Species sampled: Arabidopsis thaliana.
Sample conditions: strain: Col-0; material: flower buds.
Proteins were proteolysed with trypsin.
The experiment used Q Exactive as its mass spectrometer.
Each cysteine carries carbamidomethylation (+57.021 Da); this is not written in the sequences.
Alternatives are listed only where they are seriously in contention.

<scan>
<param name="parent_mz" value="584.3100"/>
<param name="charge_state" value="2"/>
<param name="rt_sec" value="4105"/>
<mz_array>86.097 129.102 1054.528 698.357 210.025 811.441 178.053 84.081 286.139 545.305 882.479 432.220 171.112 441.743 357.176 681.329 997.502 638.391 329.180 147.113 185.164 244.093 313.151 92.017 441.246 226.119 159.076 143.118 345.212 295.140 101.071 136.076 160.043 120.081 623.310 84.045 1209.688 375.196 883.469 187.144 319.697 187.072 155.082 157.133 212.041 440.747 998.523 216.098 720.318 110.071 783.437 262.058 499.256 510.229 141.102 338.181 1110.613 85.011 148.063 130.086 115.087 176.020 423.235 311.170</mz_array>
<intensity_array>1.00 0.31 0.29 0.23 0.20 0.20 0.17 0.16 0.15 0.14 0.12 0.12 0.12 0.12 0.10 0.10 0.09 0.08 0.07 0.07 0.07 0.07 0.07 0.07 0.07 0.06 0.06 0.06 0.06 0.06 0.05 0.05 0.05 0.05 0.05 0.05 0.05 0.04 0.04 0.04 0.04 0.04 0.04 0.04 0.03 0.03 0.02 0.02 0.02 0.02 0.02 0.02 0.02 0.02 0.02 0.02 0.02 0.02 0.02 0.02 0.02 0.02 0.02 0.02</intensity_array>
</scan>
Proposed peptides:
#1 IGDALH[+15.9949]IGGGNK: very likely
Calculated mass: 1166.6044 Da
Error: +0.9 ppm
Backbone bonds with an ion: 9 of 11
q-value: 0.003
Source protein: Dehydrin HIRD11 (HIRD11, Q9SLJ2)
Position in protein: 8-19
Observed mass: 1166.605 Da
Stretches of unproven order: G9-N11
Fragment assignments:
Imm-L/I 86.097
y1-H2O 129.102
y11 1054.528
y7 698.357
y8 811.441
Imm-K-NH3 84.081
b3 286.139
y6 545.305
y9 882.479
y5 432.220
b2 171.112
y9 2+ 441.743
b4 357.176
y7-NH3 681.329
y10 997.502
a4 329.180
y1 147.113
internal-GDA 244.093
internal-DA-CO 159.076
a2 143.118
b6 623.310
y4 375.196
internal-DA 187.072
Imm-H 110.071
y10 2+ 499.256
internal-ALH[+15.9949] 338.181
y1-NH3 130.086